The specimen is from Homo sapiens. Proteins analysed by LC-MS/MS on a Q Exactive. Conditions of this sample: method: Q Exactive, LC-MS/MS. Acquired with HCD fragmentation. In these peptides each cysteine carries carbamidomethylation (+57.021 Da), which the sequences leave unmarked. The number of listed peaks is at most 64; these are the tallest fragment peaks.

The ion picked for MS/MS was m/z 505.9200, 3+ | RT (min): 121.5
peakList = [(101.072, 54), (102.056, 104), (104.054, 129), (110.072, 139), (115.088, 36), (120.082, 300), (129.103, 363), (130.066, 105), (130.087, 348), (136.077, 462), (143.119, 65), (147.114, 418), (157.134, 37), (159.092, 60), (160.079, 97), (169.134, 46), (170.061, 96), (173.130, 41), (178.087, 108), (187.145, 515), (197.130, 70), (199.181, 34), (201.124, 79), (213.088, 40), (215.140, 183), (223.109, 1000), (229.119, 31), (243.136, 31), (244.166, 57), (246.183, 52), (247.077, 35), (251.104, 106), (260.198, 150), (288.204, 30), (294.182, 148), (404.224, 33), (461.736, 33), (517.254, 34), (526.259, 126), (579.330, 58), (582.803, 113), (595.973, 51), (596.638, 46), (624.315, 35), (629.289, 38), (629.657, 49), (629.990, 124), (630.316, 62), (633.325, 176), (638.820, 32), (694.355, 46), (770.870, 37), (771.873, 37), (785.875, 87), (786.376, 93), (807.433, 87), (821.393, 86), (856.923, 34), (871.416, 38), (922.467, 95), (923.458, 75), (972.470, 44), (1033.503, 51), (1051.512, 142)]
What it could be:
- SYTLEDLDREFK	99%
Modified residues: none
Chemical formula: C67H102N16O24
Calculated monoisotopic mass: 1514.7253 Da
Bond coverage: 9 of 11
Source protein: UDP-glucuronosyltransferase 1A9 (UGT1A9, O60656)
Protein positions: 80-91
Organism: Homo sapiens
Residues whose order the peaks leave open: S1-Y2, R9-E10
Fragment assignments: 223.109 = a2 | 187.145 = TL-CO internal | 136.077 = Imm-Y | 147.114 = y1 | 129.103 = y1-H2O | 130.087 = y1-NH3 | 120.082 = Imm-F | 215.140 = TL internal | 633.325 = y10²⁺ | 294.182 = y2 | 1051.512 = y8 | 526.259 = y8²⁺ | 582.803 = y9²⁺ | 251.104 = b2 | 102.056 = Imm-E | 922.467 = y7 | 807.433 = y6 | 201.124 = DL-CO internal | 197.130 = TL-H2O internal | 579.330 = y4 | 1033.503 = y8-H2O | 694.355 = y5 | 624.315 = y10-H2O²⁺ | 517.254 = y8-H2O²⁺ | 461.736 = y7²⁺ | 404.224 = y6²⁺ | 229.119 = DL internal | 243.136 = LE internal